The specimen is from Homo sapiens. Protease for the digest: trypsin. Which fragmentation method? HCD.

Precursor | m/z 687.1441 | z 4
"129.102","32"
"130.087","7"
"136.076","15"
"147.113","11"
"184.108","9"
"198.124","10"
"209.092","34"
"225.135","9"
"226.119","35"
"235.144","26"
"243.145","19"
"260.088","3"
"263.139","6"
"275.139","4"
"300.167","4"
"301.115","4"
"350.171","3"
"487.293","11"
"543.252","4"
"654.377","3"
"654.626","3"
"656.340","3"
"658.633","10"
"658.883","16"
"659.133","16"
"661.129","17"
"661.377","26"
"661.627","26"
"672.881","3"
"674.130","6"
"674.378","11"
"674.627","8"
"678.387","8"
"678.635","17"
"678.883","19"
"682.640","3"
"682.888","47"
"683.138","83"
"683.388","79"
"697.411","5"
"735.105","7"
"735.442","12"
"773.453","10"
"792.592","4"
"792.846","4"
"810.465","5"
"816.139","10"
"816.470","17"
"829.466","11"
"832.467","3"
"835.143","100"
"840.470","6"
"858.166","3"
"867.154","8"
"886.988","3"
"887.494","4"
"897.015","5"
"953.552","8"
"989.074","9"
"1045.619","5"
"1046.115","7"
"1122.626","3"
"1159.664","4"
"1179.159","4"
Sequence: NKGQDLLALIVAQHRDRSNVLSGIK [99%]
Mods: none
Monoisotopic mass: 2744.5409 Da
Explained intensity: 53%
Bond coverage: 14 of 24
Species: Homo sapiens
Measured neutral mass: 2744.547 Da
Residues whose order the peaks leave open: I10-Q13, H14-R15, R17-S22, G23-I24
Peak identities: y1 (147.113); y9 2+ (487.293); y16 2+ (897.015); y18 2+ (989.074); y19 2+ (1045.619); y19 3+ (697.411); y20 3+ (735.105); y21 2+ (1159.664); y21 3+ (773.453); y22 3+ (816.139); y23 3+ (835.143); y24 4+ (658.633); b2 (243.145); b3 (300.167); b5 (543.252); b6 (656.340); b8 (840.470); b9 (953.552); b13 2+ (682.888); b15 2+ (829.466); b16 2+ (886.988); b22 3+ (810.465); b24 3+ (867.154); y1-H2O (129.102); y1-NH3 (130.087); b2-H2O (225.135); b2-NH3 (226.119); b13-NH3 2+ (674.378); precursor-H2O 4+ (682.640); int. GQD (301.115); y24 4+ 13C (658.883); y24 4+ 13C2 (659.133); y20 3+ 13C (735.442); y22 3+ 13C (816.470); b16 2+ 13C (887.494); y19 2+ 13C (1046.115)